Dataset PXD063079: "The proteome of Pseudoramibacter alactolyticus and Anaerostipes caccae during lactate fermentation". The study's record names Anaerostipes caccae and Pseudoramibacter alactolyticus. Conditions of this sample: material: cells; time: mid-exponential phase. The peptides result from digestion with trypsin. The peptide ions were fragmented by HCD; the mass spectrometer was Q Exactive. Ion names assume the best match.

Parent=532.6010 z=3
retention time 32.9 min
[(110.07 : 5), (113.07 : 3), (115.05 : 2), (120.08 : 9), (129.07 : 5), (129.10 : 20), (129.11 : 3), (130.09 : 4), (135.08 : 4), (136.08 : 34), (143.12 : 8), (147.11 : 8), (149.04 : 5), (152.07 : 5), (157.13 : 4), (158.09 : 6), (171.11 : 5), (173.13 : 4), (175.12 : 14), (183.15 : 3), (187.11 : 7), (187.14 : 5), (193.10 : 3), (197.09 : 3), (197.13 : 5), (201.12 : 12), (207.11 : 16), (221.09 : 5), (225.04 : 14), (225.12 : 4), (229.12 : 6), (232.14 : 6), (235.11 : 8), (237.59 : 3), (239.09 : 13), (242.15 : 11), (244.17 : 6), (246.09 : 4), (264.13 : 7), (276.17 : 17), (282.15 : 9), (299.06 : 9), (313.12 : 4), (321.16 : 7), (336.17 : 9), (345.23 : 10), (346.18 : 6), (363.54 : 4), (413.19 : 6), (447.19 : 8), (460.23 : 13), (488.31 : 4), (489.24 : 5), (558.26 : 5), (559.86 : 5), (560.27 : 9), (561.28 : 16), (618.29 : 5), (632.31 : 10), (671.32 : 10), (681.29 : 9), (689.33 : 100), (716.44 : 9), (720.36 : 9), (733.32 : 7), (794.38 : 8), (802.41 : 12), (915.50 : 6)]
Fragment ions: internal-GA 129.07; immonium Y 136.08; internal-IG-CO 143.12; y1-NH3 158.09; internal-IG 171.11; y1 175.12; a2 207.11; y2 232.14; b2 235.11; internal-IGA 242.15; y7-H2O++ 336.17; y3 346.18; internal-PTTM[Oxidation] 447.19; y4 460.23; internal-PTTM[Oxidation]L 560.27; y5 561.28; y6 632.31; y7-H2O 671.32; b6 681.29; y7 689.33; b7 794.38; y8 802.41; y9 915.50
Possible sequences: {"YAPTTM[Oxidation]LIGATNNGR": "99%"}
Molecular formula: C67H110N20O23S; Calculated monoisotopic mass: 1594.7773 Da; Mass error: +2.4 ppm; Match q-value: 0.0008; Observed mass: 1594.781 Da; Order taken from the database: Y1-A2, P3-M6